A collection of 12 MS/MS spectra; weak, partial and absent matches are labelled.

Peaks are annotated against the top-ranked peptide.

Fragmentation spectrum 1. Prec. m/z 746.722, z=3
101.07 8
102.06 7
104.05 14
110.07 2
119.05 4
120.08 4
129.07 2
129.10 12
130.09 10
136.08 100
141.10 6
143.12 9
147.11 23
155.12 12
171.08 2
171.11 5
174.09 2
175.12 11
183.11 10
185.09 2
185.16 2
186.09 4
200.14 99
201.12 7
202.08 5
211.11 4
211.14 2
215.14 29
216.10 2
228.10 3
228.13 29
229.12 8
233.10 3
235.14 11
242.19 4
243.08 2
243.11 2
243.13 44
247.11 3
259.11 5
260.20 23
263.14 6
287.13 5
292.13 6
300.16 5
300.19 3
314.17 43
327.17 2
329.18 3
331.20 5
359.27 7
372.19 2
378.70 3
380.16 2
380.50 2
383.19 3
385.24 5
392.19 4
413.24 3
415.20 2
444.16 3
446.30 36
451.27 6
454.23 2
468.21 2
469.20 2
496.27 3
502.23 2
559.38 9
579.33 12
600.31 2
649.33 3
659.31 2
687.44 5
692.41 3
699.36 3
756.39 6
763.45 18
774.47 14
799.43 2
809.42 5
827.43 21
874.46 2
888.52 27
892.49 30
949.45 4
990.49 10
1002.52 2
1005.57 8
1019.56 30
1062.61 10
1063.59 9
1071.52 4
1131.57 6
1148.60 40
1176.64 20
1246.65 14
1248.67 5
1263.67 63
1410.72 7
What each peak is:
147.11  y1 +K
260.20  y2 +L
359.27  y3 +V
446.30  y4 +S
559.38  y5 +I
687.44  y6 +Q
774.47  y7 +S
888.52  y8 +N
1019.56  y9 +M
1148.60  y10 +E
1410.72  y12 +YV
243.13  b2 +IE
314.17  b3 +A
413.24  b4 +V
699.36  b7 +TGQ
756.39  b8 +G
827.43  b9 +A
990.49  b10 +Y
129.10  y1-H2O
130.09  y1-NH3
242.19  y2-H2O
1002.52  y9-NH3
1131.57  y10-NH3
496.27  b5-H2O
809.42  b9-H2O
215.14  a2
385.24  a4
799.43  a9
129.07  internal-GA
143.12  internal-AV-CO
171.11  internal-AV
174.09  internal-NS-CO
183.11  internal-VT-H2O
186.09  internal-GQ
201.12  internal-VT
202.08  internal-NS
211.11  internal-VE-H2O
216.10  internal-SQ
229.12  internal-VE
235.14  internal-YV-CO
243.11  internal-GQG
263.14  internal-YV
287.13  internal-TGQ
292.13  internal-GAY
300.16  internal-EAV
300.19  internal-ISV
329.18  internal-SQI
101.07  imm. Q
102.06  imm. E
104.05  imm. M
136.08  imm. Y
Peptide candidates:
  IEAVTGQGAYVEMNSQISVLK isolated at M+1 | 0.99

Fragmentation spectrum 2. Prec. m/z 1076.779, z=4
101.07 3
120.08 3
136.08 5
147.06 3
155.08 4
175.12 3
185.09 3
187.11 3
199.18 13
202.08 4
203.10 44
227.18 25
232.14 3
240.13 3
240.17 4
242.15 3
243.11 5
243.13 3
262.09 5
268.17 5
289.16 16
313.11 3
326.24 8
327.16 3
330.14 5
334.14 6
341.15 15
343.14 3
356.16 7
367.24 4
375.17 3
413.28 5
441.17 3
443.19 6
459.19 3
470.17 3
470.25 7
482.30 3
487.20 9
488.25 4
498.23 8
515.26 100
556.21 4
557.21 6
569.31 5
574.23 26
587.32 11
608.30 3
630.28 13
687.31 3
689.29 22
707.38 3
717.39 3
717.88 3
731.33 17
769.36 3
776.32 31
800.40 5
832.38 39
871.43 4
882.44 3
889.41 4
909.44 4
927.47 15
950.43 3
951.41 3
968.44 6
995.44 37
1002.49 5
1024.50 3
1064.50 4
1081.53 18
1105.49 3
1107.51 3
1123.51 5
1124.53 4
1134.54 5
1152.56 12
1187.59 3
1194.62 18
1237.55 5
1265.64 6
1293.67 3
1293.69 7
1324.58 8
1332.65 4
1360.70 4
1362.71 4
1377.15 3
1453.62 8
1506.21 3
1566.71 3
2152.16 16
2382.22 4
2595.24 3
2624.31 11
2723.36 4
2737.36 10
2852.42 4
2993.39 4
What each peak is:
175.12  y1 +R
232.14  y2 +G
289.16  y3 +G
515.26  y5 +PE
630.28  y6 +D
731.33  y7 +T
832.38  y8 +T
995.44  y9 +Y
498.23  y9 2+
1123.51  y10 +Q
1237.55  y11 +N
1324.58  y12 +S
1453.62  y13 +E
1566.71  y14 +I
2595.24  y23
889.41  y24 3+ +A
1377.15  y25 2+ +S
227.18  b2 +LL
326.24  b3 +V
413.28  b4 +S
587.32  b5 +C[+71.0371]
927.47  b8 +PDQ
1081.53  b10 +PG
1194.62  b11 +I
1293.69  b12 +V
2382.22  b22
2624.31  b25 +GAN
1105.49  y10-H2O
2993.39  y28-NH3
569.31  b5-H2O
909.44  b8-H2O
1064.50  b10-NH3
1362.71  b13-H2O
1360.70  b26-NH3 2+
199.18  a2
155.08  internal-PG
185.09  internal-TT-H2O
187.11  internal-VS
202.08  internal-SN
203.10  internal-TT
243.11  internal-NQ
243.13  internal-IE
262.09  internal-SC[+71.0371]
268.17  internal-PGI
330.14  internal-SNQ
341.15  internal-PDQ
367.24  internal-PGIV
608.30  internal-PDQPGI
101.07  imm. Q
120.08  imm. F
136.08  imm. Y
Peptide candidates:
  LLVSC[+71.0371]PDQPGIVSAVSAFLFEHGANIIESNQYTTDPEGGR isolated at M+1 | 0.90

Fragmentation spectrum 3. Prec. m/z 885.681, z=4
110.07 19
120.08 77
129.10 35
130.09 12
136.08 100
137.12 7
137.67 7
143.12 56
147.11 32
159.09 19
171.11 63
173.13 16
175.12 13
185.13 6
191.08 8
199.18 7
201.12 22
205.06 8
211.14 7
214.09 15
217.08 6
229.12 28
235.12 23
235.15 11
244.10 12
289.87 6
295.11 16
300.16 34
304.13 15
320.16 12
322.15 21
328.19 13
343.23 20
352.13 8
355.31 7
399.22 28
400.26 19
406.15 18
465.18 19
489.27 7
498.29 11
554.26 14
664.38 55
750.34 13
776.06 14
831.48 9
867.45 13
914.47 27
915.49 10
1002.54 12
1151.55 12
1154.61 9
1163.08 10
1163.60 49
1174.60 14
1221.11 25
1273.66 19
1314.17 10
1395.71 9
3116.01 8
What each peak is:
147.11  y1 +K
343.23  y3 +PV
664.38  y6 +PHS
914.47  y8 +SY
1163.60  y21 2+
776.06  y21 3+
1221.11  y22 2+ +D
1314.17  y23 2+ +W
171.11  b2 +GL
300.16  b3 +E
750.34  b7
129.10  y1-H2O
130.09  y1-NH3
143.12  a2
173.13  internal-IS-CO
185.13  internal-AL
201.12  internal-IS
205.06  internal-M(ox)G
229.12  internal-LN(deam)
235.12  internal-PH
295.11  internal-FM(ox)
304.13  internal-M(ox)GV
320.16  internal-GVY
352.13  internal-FM(ox)G
465.18  internal-YWD
110.07  imm. H
120.08  imm. F
136.08  imm. Y
159.09  imm. W
Peptide candidates:
  GLEFM(ox)GVYWDPALN(deam)NVRGEEAFISYPHSPVK | 0.40
  GLEFM(ox)GVYWDPALNN(deam)VRGEEAFISYPHSPVK | 0.35
The doubt is over which residue is modified.

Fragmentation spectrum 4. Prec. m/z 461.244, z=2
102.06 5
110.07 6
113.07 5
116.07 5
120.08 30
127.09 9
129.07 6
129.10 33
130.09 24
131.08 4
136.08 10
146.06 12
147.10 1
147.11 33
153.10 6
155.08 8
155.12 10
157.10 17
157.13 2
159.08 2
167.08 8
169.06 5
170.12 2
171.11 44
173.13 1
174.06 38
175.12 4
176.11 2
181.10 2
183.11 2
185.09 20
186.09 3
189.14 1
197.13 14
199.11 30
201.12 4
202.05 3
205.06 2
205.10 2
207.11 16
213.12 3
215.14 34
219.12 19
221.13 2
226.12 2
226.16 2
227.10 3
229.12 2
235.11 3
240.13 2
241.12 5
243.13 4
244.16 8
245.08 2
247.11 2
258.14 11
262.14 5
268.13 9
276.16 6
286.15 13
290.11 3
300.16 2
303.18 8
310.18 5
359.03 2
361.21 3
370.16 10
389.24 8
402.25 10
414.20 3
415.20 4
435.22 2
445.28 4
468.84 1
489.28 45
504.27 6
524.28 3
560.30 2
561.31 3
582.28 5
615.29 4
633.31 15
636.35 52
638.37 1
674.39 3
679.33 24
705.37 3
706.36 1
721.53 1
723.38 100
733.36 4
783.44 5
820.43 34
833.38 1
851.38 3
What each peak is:
189.14  y1 +R(me)
303.18  y2 +N
402.25  y3 +V
489.28  y4 +S
636.35  y5 +F
723.38  y6 +S
820.43  y7 +P
199.11  b2 +TP
733.36  b7
286.15  y2-NH3
705.37  y6-H2O
181.10  b2-H2O
268.13  b3-H2O
415.20  b4-H2O
171.11  a2
258.14  a3
157.10  internal-PS-CO
167.08  internal-PS-H2O
185.09  internal-PS
207.11  internal-SF-CO
235.11  internal-SF
120.08  imm. F
Peptide candidates:
  TPSFSVNR(me) | 0.85

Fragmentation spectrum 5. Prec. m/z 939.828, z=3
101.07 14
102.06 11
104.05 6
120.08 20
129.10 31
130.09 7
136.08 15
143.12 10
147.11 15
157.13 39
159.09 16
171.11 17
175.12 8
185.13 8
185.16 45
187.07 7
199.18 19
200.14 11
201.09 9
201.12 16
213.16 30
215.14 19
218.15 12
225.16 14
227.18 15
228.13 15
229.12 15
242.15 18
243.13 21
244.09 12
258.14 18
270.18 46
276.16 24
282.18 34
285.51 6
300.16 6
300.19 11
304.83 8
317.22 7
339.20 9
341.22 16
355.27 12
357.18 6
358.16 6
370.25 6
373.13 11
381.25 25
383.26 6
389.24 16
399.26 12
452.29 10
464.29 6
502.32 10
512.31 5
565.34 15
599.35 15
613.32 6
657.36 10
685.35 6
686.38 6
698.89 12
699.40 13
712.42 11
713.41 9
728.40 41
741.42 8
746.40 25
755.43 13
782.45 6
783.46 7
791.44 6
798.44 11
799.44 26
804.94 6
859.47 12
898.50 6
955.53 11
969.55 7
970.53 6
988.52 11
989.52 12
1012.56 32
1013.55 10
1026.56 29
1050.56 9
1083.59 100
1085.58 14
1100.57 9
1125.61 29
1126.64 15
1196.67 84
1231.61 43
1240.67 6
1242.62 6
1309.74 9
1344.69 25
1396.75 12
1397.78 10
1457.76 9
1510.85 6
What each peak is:
147.11  y1 +K
276.16  y2 +E
389.24  y3 +I
502.32  y4 +L
746.40  y6 +ED
859.47  y7 +I
988.52  y8 +E
1231.61  y10 +DQ
1344.69  y11 +L
213.16  b2 +IV
300.19  b3 +S
399.26  b4 +V
129.10  y1-H2O
130.09  y1-NH3
258.14  y2-H2O
599.35  y5-H2O
282.18  b3-H2O
381.25  b4-H2O
185.16  a2
270.18  internal-VLG
300.16  internal-LGE
357.18  internal-LDQ
358.16  internal-IED
373.13  internal-DQE
101.07  imm. Q
102.06  imm. E
120.08  imm. F
989.52  y8 M+1
Peptide candidates:
  IVSVLGFSLGEQELLDQEIEDLIEK isolated at M+1 | 0.55
  IVSVLGFSLGEQ(deam)ELLDQEIEDLIEK | 0.45
The 1 Da shift has two readings: isotope or deamidation.

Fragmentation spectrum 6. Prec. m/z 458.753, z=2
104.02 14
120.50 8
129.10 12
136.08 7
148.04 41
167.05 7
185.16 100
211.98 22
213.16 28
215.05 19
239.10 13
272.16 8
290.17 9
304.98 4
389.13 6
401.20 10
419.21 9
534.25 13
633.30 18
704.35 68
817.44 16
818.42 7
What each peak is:
290.17  y2 +E(me)K
419.21  y3 +E
534.25  y4 +D
633.30  y5 +V
704.35  y6 +A
817.44  y7 +L
213.16  b2 +VL
129.10  y1-H2O
272.16  y2-H2O
401.20  y3-H2O
185.16  a2
Peptide candidates:
  VLAVDEE(me)K | 0.90

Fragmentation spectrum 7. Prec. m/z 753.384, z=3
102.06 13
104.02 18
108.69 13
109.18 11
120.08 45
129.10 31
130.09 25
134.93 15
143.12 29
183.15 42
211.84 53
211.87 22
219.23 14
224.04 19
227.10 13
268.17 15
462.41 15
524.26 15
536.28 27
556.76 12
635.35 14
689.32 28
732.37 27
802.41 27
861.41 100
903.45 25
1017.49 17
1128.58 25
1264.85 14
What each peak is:
689.32  y6
802.41  y7 +L
903.45  y8 +T
1017.49  y9 +N
732.37  b6
861.41  b7 +E
536.28  b9 2+ +PI
1128.58  b10 +G
129.10  y1-H2O
130.09  y1-NH3
227.10  internal-EP
268.17  internal-PIG
102.06  imm. E
120.08  imm. F
Peptide candidates:
  AIRDEFEPIGLNTLNNNGE(me)K | 0.35

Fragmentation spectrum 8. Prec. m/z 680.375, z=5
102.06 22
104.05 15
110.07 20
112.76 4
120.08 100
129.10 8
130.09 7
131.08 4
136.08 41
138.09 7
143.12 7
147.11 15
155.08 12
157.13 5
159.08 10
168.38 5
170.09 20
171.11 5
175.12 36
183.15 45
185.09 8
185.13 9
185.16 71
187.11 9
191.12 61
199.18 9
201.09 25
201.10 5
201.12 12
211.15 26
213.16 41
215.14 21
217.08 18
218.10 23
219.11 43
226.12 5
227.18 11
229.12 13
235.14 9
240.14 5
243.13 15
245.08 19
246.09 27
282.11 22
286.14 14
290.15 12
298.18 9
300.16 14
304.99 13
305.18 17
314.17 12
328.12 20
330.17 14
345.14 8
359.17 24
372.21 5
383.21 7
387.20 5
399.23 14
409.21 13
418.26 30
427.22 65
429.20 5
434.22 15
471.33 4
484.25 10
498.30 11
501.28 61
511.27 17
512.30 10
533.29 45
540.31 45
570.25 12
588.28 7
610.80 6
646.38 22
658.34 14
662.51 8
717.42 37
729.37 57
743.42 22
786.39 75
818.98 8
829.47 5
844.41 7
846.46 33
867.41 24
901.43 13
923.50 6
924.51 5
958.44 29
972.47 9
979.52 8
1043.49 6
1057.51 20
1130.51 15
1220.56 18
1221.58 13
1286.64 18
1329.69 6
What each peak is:
175.12  y1 +R
434.22  y4 +AMG
533.29  y5 +V
646.38  y6 +L
743.42  y7 +P
372.21  y7 2+
399.23  b4
498.30  b5 +V
298.18  b6 2+ +P
191.12  b4-H2O 2+
129.10  a2
102.06  imm. E
104.05  imm. M
110.07  imm. H
Peptide candidates:
  VGNKVPLIAVGSIHSADDALAVIEN(deam)GIPLVAMGR | 0.55

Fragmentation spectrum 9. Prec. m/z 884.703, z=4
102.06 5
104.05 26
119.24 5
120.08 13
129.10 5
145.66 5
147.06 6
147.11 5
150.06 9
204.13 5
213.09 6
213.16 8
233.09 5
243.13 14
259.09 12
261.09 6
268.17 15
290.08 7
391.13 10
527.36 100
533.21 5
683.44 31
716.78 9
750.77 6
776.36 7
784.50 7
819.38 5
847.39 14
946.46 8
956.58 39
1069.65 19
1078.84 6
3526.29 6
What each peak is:
147.11  y1 +K
527.36  y5
683.44  y7 +GV
784.50  y8 +T
956.58  y10 +AT
1069.65  y11 +I
243.13  b2 +LE
776.36  b7
847.39  b8 +A
946.46  b9 +V
129.10  y1-H2O
213.16  internal-IV
259.09  internal-EE
261.09  internal-ME
268.17  internal-PGL
290.08  internal-C[+71.0371]D
391.13  internal-TC[+71.0371]D
102.06  imm. E
104.05  imm. M
Peptide candidates:
  LEQYGGQAVSSIEELMETC[+71.0371]DIVIATTGVPGLIK | 0.90

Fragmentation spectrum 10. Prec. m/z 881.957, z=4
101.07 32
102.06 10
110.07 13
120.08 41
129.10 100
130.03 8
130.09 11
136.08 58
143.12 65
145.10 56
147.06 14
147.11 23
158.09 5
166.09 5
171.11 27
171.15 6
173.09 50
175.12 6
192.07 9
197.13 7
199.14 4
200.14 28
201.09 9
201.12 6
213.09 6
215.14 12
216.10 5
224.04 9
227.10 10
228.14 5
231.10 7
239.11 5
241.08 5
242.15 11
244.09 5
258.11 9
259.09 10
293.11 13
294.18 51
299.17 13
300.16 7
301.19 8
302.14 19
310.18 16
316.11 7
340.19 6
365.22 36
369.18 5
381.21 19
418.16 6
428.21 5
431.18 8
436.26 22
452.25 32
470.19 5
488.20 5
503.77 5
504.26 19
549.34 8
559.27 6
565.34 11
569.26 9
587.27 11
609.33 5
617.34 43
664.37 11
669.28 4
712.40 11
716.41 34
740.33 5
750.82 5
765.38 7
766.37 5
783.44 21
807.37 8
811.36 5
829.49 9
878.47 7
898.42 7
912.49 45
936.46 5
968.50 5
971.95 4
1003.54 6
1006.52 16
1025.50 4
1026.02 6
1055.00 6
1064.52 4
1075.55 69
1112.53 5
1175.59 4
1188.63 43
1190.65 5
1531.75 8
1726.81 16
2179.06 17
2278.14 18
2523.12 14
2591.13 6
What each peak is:
147.11  y1 +K
294.18  y2 +F
1025.50  y17 2+
2179.06  y18 +E
2278.14  y19 +V
216.10  b2 +TN
765.38  b7
878.47  b8 +I
1006.52  b9 +Q
503.77  b9 2+
129.10  y1-H2O
130.09  y1-NH3
301.19  a3
101.07  imm. Q
102.06  imm. E
110.07  imm. H
120.08  imm. F
Peptide candidates:
  TNLVHEAIQIQVEDEETC[+71.0371]RLIGQN[+0.9840]ALQLFK | 0.45
  TNLVHEAIQIQVEDEETC[+71.0371]RLIGQ[+0.9840]NALQLFK | 0.20
  TNLVHEAIQIQVEDEETC[+71.0371]RLIGQNALQ[+0.9840]LFK | 0.15
The doubt is over which residue is modified.

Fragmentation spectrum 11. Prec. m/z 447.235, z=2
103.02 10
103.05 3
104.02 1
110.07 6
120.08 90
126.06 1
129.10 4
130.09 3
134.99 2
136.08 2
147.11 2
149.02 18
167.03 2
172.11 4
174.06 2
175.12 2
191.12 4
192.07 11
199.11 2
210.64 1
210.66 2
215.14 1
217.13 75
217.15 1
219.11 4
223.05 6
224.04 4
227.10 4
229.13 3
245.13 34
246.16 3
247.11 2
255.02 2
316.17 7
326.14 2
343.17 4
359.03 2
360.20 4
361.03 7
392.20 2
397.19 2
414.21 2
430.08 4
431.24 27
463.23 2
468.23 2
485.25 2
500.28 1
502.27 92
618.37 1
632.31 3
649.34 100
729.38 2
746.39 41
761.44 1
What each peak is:
246.16  y2 +GR(me)
360.20  y3 +N
431.24  y4 +A
502.27  y5 +A
649.34  y6 +F
746.39  y7 +P
245.13  b2 +FP
392.20  b3 +F
463.23  b4 +A
172.11  y1-NH3
229.13  y2-NH3
343.17  y3-NH3
414.21  y4-NH3
485.25  y5-NH3
632.31  y6-NH3
217.13  a2
191.12  internal-FA-CO
219.11  internal-FA
316.17  internal-PFA
120.08  imm. F
Peptide candidates:
  FPFAANGR(me) | 0.80

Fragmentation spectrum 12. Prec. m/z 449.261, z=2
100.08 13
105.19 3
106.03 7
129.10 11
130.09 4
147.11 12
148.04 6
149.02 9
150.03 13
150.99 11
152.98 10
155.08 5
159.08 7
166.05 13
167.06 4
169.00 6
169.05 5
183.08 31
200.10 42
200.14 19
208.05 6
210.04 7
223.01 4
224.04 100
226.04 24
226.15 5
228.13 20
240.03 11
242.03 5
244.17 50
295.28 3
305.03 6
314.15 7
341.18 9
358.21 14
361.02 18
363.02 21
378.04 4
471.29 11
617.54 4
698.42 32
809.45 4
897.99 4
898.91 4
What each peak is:
147.11  y1 +K
244.17  y2 +P
358.21  y3 +N
471.29  y4 +L
698.42  y6 +NI
200.10  b2 +AQ
314.15  b3 +N
129.10  y1-H2O
130.09  y1-NH3
226.15  y2-H2O
341.18  y3-NH3
809.45  y7-NH3
183.08  b2-NH3
Peptide candidates:
  AQNILNPK | 0.99

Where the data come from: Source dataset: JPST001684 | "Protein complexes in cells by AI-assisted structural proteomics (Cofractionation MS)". Sample: Bacillus subtilis subsp. subtilis str. 168. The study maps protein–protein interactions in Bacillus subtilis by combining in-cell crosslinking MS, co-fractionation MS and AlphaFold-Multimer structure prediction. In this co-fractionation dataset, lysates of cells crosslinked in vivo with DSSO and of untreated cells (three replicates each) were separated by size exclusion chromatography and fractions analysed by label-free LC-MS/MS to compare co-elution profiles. Digested with trypsin. MS instrument: Q Exactive.